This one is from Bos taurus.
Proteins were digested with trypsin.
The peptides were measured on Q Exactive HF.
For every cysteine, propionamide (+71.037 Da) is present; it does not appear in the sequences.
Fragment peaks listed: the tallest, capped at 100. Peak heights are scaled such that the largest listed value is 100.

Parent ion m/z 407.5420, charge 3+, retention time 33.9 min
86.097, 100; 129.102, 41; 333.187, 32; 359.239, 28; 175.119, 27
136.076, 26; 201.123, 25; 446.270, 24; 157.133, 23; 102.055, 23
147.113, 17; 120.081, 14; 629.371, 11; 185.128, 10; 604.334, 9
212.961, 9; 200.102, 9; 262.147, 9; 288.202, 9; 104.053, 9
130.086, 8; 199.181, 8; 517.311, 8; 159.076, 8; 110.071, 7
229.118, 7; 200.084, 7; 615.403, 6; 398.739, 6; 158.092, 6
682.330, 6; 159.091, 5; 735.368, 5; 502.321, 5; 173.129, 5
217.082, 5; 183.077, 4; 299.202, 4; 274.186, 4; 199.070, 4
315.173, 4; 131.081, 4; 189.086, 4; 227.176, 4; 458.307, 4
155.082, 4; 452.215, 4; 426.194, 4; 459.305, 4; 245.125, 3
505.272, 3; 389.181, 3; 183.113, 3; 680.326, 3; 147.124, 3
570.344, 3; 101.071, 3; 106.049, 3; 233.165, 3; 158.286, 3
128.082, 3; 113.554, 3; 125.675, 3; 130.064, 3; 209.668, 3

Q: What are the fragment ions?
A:
86.097: immonium L/I
102.055: immonium E
158.092: y1-NH3
175.119: y1
201.123: a2
229.118: b2
245.125: y2-NH3
262.147: y2
315.173: y3-H2O
333.187: y3
446.270: y4
517.311: y5
604.334: y6

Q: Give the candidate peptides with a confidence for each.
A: IDATSESALASR, high

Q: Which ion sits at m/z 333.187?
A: That's y3 at m/z 333.187, in other words the last 3 residues (ASR), charge 1+.

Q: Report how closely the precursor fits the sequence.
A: Computed m/z 407.5421, giving -0.2 ppm error.

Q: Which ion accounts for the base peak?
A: m/z 86.097, ion immonium L/I, the immonium ion of leucine or isoleucine.